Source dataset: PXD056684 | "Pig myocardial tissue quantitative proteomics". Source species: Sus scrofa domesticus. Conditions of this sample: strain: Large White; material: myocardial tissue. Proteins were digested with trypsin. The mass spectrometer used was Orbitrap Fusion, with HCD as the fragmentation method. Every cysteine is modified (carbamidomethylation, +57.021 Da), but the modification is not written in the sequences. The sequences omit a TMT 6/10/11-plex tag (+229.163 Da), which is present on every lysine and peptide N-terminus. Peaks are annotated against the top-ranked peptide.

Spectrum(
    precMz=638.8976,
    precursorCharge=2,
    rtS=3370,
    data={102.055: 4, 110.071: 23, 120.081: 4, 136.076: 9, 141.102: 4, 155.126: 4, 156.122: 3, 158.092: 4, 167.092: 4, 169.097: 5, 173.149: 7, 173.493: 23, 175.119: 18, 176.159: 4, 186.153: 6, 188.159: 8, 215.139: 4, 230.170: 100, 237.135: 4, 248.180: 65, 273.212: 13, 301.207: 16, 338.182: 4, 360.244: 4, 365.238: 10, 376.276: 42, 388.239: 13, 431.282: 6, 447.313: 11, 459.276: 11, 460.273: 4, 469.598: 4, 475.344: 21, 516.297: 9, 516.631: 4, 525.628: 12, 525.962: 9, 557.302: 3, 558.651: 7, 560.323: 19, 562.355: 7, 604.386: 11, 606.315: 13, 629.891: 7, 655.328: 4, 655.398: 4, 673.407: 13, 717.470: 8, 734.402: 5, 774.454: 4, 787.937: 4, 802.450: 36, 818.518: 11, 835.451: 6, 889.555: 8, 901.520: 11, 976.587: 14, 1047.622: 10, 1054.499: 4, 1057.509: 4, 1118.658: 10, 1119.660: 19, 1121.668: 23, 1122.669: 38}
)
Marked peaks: 376.276 y1; 475.344 y2; 604.386 y3; 717.470 y4; 818.518 y5; 889.555 y6; 976.587 y7; 301.207 b1; 388.239 b2; 459.276 b3; 560.323 b4; 673.407 b5; 802.450 b6; 901.520 b7; 655.398 b5-H2O; 273.212 a1; 360.244 a2; 431.282 a3; 774.454 a6; 629.891 precursor-H2O++; 102.055 immonium E; 230.170 intact tag
Candidate: ASATLEVK
Match confidence: very strong
PTMs: only the fixed ones | Molecular formula: C51[13C]8H103N11[15N]2O17 | Monoisotopic mass: 1275.7804 Da | Error: +0.2 ppm | Intensity explained: 47% | Bond coverage: 7 of 7 | Precursor neutral mass: 1275.781 Da | Residues the ladder does not order: none